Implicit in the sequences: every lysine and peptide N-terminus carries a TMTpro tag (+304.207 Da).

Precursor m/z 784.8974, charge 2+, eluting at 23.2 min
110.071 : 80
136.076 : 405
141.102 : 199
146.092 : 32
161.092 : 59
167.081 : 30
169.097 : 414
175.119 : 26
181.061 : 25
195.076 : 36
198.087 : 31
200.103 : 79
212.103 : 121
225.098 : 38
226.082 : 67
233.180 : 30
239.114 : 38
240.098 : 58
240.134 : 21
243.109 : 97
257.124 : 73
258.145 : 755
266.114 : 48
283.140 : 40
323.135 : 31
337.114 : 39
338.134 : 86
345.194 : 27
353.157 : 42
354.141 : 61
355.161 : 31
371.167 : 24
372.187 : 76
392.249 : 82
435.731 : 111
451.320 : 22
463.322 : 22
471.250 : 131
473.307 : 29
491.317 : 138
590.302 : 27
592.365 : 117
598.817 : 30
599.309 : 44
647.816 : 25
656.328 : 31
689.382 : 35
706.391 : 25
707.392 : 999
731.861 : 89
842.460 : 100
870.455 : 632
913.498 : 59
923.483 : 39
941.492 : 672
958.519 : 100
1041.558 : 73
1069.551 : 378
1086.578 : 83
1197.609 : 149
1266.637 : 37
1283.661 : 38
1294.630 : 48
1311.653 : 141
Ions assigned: b4 (707.39) | y3 (258.15) | b6 (941.49) | b5 (870.46) | internal-PA (169.10) | immonium Y (136.08) | b7 (1069.55) | internal-PA-CO (141.10) | b8 (1197.61) | b9 (1311.65) | b2 (491.32) | internal-NP (212.10) | b3 (592.37) | a5 (842.46) | internal-QN (243.11) | b1 (392.25) | internal-AQ (200.10) | y4 (372.19) | a7 (1041.56) | internal-QQ (257.12) | a6 (913.50) | y2 (161.09) | b9-NH3 (1294.63) | internal-NPA (283.14) | b6-H2O (923.48) | a9 (1283.66) | b4-H2O (689.38) | y4-NH3 (355.16) | b2-H2O (473.31) | internal-QQN (371.17) | a2 (463.32) | y3-H2O (240.13)
Top candidate: SVTDYAQQNPAA
Confidence: 0.99
Chemical formula: C61[13C]7H106N16[15N]2O24
Share of listed intensity explained: 80%
Backbone bonds with an ion: 10 of 11
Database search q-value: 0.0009
Source protein: Unconventional myosin-VI (Myo6, E9PVU0)
Measured neutral mass: 1567.780 Da
Peptide ends: one end was not made by the enzyme
Order taken from the database: none

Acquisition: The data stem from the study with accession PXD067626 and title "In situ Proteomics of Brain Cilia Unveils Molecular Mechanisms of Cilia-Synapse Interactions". Sample species: Mus musculus. The sample: extract: streptavidin-enriched biotinylated proteins; fraction: fraction 4. Peptides were generated by digestion with trypsin. MS2 fragmentation method: HCD.